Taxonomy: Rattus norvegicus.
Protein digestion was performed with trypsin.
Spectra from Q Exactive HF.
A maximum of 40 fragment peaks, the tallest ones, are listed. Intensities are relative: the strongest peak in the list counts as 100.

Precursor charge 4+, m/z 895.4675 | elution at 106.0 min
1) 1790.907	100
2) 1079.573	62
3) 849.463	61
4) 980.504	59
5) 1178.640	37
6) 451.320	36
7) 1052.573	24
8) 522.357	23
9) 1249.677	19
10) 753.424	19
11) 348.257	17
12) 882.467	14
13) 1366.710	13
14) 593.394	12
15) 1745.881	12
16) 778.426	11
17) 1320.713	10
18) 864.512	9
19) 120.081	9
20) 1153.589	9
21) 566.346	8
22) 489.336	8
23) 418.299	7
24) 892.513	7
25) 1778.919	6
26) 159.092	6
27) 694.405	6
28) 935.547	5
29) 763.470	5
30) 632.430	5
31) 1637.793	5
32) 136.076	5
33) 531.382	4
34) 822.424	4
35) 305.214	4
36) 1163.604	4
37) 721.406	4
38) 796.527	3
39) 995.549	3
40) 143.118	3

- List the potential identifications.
  [+304.2071]-STLDGAMVVAASSVQGFSTVWQGLEC[+57.0215]AAK[+304.2071] (confident, 99%)

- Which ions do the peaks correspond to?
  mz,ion
451.320,y1
522.357,y2
593.394,y3
753.424,y4
882.467,y5
995.549,y6
1052.573,y7
1366.710,y9
721.406,b4
778.426,b5
849.463,b6
980.504,b7
1079.573,b8
1178.640,b9
1249.677,b10
1320.713,b11
1778.919,b16
1163.604,y8-NH3
120.081,Imm-F
159.092,Imm-W
305.214,intact tag